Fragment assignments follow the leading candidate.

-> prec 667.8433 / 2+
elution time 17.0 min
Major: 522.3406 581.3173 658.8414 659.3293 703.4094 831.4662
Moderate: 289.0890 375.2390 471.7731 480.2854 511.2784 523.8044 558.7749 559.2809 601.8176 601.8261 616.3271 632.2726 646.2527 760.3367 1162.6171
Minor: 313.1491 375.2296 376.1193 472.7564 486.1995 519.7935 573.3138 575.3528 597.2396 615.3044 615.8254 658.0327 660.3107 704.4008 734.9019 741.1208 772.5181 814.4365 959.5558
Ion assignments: parent-NH3++ (659.3293), y7 (831.4662), y6 (703.4094), y10++ (581.3173), parent-H2O++ (658.8414), y9++ (523.8044), y8++ (480.2854), b5 (632.2726), y3 (375.2390), b2 (289.0890), b6 (760.3367), y8-NH3++ (471.7731), b9++ (558.7749), y7-NH3 (814.4365), b4-H2O (486.1995), y8 (959.5558), y5 (575.3528), b3 (376.1193)
Assignment: [Acetyl]-MDSKQQTVRLS
Probability correct: 0.99
Lower-ranked matches: none
Error: +4.5 ppm
Bond coverage: 8 of 10
Protein match: Estradiol 17 beta-dehydrogenase 5 (Akr1c6, P70694)
Residues: 1-11
Observed mass: 1333.672 Da
Order not shown by the fragments: T7-V8, L10-S11

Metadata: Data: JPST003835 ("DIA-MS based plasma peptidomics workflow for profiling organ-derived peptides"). The sample derives from Mus musculus. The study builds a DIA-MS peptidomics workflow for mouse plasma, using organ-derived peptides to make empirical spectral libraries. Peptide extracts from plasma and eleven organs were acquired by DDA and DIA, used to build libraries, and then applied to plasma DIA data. Recorded for this sample: material: liver; extract: endogenous peptide extract. The samples were not digested with a protease. Measured on timsTOF HT.